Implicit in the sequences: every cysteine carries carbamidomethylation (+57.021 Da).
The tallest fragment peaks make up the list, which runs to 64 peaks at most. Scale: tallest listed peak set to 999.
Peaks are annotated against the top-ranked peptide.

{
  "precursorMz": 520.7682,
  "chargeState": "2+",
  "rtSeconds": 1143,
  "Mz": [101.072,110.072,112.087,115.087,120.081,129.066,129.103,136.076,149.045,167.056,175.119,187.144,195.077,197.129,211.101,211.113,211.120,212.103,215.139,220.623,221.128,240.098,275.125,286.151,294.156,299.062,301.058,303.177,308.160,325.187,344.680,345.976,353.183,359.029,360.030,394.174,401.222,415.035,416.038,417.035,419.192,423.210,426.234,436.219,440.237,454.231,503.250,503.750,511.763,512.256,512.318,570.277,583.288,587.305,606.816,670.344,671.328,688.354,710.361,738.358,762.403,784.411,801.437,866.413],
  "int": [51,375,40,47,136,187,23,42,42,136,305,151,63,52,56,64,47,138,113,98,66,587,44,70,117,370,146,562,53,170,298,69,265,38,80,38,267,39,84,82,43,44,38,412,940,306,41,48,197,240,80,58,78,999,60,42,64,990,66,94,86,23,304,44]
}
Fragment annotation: 175.12 y(1) | 303.18 y(2) | 440.24 y(3) | 587.31 y(4) | 294.16 y(4)^2 | 688.35 y(5) | 344.68 y(5)^2 | 801.44 y(6) | 401.22 y(6)^2 | 240.10 b(2) | 353.18 b(3) | 454.23 b(4) | 738.36 b(6) | 866.41 b(7) | 286.15 y(2)-17 | 423.21 y(3)-17 | 570.28 y(4)-17 | 670.34 y(5)-18 | 671.33 y(5)-17 | 784.41 y(6)-17 | 436.22 b(4)-18 | 583.29 b(5)-18 | 212.10 a(2) | 325.19 a(3) | 426.23 a(4) | 710.36 a(6) | 511.76 parent-18^2 | 512.26 parent-17^2 | 187.14 int LT-28 | 197.13 int LT-18 | 215.14 int LT | 101.07 imm. Q | 110.07 imm. H | 112.09 imm. R-17 | 120.08 imm. F
Candidate peptides: {"(pyro)-QQLTFHQR": 0.99}
Molecular formula: C46H69N15O13
Theoretical neutral mass: 1039.5199 Da
Share of listed intensity explained: 79%
Source protein: Zinc finger protein 30 homolog (ZFP30, Q9Y2G7)
Measured neutral mass: 1039.522 Da
Residues the ladder does not order: Q1-Q2

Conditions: Sample organism: Homo sapiens. Conditions of this sample: strain: U2OS; material: cells; method: Q Exactive HF; fraction: F5. Cleaved with trypsin. The peptide ions were fragmented by HCD.